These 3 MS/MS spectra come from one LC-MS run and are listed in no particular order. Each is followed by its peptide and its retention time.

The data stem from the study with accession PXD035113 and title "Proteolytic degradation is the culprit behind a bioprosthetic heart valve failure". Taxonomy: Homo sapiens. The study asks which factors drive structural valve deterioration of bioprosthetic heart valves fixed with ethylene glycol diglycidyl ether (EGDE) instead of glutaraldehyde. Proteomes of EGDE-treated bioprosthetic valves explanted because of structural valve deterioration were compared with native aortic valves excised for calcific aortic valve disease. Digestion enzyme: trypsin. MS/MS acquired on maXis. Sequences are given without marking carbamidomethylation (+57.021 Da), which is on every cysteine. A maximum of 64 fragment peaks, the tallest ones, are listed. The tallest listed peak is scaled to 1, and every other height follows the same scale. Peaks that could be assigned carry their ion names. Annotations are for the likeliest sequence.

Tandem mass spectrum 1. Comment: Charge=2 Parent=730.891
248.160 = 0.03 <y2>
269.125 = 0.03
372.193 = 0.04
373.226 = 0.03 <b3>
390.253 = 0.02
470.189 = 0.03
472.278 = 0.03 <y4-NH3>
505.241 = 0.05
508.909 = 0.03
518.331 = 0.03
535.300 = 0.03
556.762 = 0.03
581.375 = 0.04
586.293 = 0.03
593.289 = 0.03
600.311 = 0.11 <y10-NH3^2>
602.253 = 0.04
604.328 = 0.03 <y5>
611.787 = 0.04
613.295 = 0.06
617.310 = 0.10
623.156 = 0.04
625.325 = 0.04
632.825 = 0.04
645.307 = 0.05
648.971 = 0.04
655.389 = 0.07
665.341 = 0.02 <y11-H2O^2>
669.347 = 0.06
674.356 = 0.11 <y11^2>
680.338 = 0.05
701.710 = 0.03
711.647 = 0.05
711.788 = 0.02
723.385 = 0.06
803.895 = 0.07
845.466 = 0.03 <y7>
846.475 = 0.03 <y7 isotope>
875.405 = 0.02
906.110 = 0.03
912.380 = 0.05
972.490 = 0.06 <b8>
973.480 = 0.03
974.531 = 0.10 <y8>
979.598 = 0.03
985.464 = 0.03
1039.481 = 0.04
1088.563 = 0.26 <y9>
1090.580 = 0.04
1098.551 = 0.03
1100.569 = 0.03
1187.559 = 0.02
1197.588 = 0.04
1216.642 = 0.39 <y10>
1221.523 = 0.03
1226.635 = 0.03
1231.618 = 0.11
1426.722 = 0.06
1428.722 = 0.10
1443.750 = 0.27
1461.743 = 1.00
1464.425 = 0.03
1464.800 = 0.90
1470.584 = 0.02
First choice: IMKNEIQDLQTK
Confidence: firm, 99%
Elution time: 14.9 minutes

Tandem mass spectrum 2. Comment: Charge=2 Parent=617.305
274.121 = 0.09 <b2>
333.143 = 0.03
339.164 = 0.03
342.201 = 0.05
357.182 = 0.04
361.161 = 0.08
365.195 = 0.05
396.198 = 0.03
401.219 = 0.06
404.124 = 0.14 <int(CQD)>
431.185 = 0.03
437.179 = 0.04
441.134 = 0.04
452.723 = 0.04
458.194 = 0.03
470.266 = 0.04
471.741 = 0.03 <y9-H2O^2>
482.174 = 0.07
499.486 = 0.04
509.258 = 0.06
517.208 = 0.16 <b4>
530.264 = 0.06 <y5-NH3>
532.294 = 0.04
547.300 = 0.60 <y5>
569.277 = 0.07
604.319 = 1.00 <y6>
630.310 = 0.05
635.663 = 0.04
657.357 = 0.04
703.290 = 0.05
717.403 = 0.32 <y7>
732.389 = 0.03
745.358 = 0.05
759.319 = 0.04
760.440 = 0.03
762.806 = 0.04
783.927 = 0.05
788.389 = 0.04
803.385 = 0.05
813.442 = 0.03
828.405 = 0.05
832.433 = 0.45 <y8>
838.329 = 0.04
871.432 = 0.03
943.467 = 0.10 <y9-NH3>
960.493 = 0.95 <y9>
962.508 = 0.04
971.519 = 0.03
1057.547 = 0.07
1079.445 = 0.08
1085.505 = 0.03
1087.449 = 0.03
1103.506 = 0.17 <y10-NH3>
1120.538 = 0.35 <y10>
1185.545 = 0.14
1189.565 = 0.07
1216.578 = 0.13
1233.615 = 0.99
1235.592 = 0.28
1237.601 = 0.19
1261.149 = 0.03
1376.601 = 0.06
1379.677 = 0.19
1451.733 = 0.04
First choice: LCQDLGPGAFR
Confidence: firm, 99%
Elution time: 20.2 minutes

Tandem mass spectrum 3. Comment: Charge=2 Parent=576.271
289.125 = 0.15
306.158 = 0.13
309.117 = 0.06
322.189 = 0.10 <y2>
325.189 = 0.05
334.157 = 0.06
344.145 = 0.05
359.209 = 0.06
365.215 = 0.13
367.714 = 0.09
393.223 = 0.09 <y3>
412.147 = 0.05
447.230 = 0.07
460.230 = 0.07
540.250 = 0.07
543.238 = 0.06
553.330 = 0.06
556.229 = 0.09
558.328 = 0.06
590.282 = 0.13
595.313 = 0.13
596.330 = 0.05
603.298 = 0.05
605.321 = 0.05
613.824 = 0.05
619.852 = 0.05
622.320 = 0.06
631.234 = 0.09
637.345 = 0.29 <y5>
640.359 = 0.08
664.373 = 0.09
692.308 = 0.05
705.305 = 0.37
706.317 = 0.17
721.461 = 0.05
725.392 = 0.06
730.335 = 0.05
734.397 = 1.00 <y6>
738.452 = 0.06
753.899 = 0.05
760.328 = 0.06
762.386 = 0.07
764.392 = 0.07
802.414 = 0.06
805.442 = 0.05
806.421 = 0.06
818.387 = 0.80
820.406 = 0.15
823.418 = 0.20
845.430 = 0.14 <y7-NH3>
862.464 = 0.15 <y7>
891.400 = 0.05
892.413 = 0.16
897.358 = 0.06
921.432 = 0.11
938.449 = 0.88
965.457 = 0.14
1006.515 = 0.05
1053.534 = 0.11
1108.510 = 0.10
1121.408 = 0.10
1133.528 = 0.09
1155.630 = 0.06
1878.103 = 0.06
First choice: ECQPPFAFR
Confidence: firm, 99%
Elution time: 22.5 minutes